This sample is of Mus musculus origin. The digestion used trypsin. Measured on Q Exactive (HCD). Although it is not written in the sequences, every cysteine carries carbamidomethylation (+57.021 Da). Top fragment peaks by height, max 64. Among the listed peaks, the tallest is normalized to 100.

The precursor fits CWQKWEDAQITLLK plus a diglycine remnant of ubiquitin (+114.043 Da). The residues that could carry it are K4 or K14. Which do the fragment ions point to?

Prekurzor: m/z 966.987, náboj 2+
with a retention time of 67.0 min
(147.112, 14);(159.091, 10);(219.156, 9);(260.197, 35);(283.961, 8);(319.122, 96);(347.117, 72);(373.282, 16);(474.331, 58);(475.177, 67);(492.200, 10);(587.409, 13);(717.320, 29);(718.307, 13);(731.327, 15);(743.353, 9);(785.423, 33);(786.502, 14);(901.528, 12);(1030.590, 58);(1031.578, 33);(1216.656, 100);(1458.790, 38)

Checked against y4 at 474.331, y9 at 1030.590 and y10 at 1216.656: K4 fits, no fit for K14. With the modification at K4, the peptide reads CWQK[+114.0429]WEDAQITLLK.

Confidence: confident, 99%
Annotation:
* 147.112 = y1
* 159.091 = imm. W
* 260.197 = y2
* 319.122 = a2
* 347.117 = b2
* 373.282 = y3
* 474.331 = y4
* 475.177 = b3
* 587.409 = y5
* 717.320 = b4
* 785.423 = y12-NH3++
* 786.502 = y7
* 901.528 = y8
* 1030.590 = y9
* 1216.656 = y10
* 1458.790 = y11